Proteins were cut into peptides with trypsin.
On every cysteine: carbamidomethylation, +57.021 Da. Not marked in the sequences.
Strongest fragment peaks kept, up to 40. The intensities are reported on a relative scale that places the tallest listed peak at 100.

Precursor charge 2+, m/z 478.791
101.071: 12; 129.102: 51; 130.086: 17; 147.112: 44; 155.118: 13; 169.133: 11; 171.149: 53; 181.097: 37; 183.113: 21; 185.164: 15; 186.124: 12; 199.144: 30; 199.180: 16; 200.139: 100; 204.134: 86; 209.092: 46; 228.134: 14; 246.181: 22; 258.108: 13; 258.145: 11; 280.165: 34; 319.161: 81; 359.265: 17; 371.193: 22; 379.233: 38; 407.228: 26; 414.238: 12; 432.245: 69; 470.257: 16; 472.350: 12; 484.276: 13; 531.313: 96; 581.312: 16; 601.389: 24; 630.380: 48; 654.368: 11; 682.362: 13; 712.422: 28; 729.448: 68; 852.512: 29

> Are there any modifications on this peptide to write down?
Modifications to report: none.

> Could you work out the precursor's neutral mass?
In daltons, 955.567, from (m/z − 1.00728) × 2.

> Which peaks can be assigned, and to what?
147.112 is y1+; 246.181 is y2+; 359.265 is y3+; 472.350 is y4+; 601.389 is y5+; 729.448 is y6+; 228.134 is b2+; 129.102 is y1-H2O+; 130.086 is y1-NH3+; 712.422 is y6-NH3+; 200.139 is a2+; 371.193 is int. LQE; 484.276 is int. LQEI; 101.071 is imm. Q

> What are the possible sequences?
NLQEIIVK
Match confidence: almost certain, 99%